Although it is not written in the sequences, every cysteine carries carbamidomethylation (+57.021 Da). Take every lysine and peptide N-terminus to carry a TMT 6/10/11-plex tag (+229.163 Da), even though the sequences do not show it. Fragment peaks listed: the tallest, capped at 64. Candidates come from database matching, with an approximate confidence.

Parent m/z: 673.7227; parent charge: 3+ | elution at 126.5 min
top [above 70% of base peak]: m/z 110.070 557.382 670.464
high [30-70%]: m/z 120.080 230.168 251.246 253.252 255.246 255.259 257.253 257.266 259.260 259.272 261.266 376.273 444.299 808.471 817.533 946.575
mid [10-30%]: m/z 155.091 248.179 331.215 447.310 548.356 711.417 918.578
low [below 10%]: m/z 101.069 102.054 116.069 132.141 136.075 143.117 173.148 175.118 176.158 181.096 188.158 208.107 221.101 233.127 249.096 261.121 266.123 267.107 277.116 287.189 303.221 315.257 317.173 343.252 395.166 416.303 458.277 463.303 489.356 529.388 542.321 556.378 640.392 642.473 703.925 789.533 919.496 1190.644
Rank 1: TLLIFEHQPYTAK (prob. 0.99)
Molecular formula: C90[13C]8H153N19[15N]2O24; Bond coverage: 12 of 12; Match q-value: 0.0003
Annotated peaks:
m/z 376.273: y1
m/z 447.310: y2
m/z 548.356: y3
m/z 711.417: y4
m/z 808.471: y5
m/z 331.215: b1
m/z 444.299: b2
m/z 557.382: b3
m/z 670.464: b4
m/z 817.533: b5
m/z 946.575: b6
m/z 542.321: b7²⁺
m/z 919.496: y6-NH3
m/z 303.221: a1
m/z 416.303: a2
m/z 529.388: a3
m/z 642.473: a4
m/z 789.533: a5
m/z 918.578: a6
m/z 233.127: PY-CO internal
m/z 249.096: EH-H2O internal
m/z 261.121: PY internal
m/z 266.123: HQ internal
m/z 267.107: EH internal
m/z 277.116: FE internal
m/z 395.166: EHQ internal
m/z 101.069: imm Q
m/z 102.054: imm E
m/z 110.070: imm H
m/z 120.080: imm F
m/z 136.075: imm Y
m/z 230.168: whole tag

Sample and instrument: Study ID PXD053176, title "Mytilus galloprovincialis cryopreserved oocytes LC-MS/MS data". Sample organism: Mytilus galloprovincialis. Sample details: material: oocytes; multiplexed conditions: seawater control, DMSO 1.5 M, ethylene glycol 1.5 M, each cryoprotectant with flash freezing or monitored slow freezing; fraction: 7. Cleaved with trypsin. What were the spectra measured on? LTQ Orbitrap Elite.